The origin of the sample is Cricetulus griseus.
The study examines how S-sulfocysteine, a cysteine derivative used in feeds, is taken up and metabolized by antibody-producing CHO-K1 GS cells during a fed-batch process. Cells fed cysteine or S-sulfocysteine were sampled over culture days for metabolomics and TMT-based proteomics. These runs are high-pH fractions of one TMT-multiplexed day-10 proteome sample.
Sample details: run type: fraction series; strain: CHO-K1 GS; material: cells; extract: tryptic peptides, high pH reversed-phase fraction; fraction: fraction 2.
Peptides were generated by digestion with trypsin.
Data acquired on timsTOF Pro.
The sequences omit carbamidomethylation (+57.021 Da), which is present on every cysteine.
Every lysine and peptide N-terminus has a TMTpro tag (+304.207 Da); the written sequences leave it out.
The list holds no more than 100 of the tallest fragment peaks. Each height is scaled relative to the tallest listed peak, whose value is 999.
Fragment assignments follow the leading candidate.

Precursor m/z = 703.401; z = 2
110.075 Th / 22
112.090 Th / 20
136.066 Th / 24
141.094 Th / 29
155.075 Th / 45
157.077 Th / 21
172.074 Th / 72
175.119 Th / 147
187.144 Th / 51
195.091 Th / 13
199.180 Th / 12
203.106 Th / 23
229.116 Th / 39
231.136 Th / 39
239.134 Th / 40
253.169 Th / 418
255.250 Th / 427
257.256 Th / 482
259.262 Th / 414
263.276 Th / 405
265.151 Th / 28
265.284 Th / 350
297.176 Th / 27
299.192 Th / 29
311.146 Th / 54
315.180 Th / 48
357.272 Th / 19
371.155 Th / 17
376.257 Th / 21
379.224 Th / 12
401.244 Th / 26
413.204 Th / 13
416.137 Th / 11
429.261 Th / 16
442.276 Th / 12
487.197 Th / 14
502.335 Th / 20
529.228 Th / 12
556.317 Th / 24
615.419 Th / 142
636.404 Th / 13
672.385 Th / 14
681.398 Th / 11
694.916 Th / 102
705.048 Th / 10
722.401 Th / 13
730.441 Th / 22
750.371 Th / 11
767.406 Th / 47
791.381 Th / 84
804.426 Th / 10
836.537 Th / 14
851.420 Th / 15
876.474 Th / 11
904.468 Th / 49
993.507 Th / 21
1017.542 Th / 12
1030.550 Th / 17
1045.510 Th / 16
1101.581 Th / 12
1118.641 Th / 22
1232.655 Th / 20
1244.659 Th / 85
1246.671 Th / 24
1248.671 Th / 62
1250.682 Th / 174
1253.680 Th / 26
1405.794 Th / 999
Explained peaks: 1405.794: parent; 175.119: y1; 615.419: y5; 791.381: b5; 904.468: b6; 730.441: y6; 376.257: b1; 502.335: y4; 1030.550: y9; 1017.542: b7; 1101.581: b8-NH3; 876.474: a6
Match: AGNEDIITLR
Estimated probability: 80%
Other contenders: none
Precursor neutral mass: 1404.787 Da